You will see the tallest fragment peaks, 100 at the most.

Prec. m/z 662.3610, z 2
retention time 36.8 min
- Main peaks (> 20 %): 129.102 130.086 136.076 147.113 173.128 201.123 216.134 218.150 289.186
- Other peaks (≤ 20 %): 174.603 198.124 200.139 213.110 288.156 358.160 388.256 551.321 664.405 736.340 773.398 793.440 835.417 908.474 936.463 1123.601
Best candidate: SLSKDELYVAAK, probability 99%
Mods: none
Chemical formula: C59H98N14O20
Precursor error: -0.6 ppm
Intensity explained: 97%
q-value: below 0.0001
Neutral mass: 1322.707 Da
Explained peaks: 129.102 (y1-H2O); 130.086 (y1-NH3); 136.076 (Imm-Y); 147.113 (y1); 173.128 (a2); 198.124 (internal SK-H2O); 200.139 (y2-H2O); 201.123 (b2); 216.134 (internal SK); 218.150 (y2); 288.156 (b3); 289.186 (y3); 358.160 (internal DEL); 388.256 (y4); 551.321 (y5); 664.405 (y6); 773.398 (b7); 793.440 (y7); 908.474 (y8); 936.463 (b8); 1123.601 (y10)

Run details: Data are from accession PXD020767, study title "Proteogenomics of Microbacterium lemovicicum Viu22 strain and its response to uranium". Species sampled: Microbacterium sp. LEw-1055. The sample: strain: Viu22. Digestion enzyme: trypsin. Instrument used: Q Exactive HF.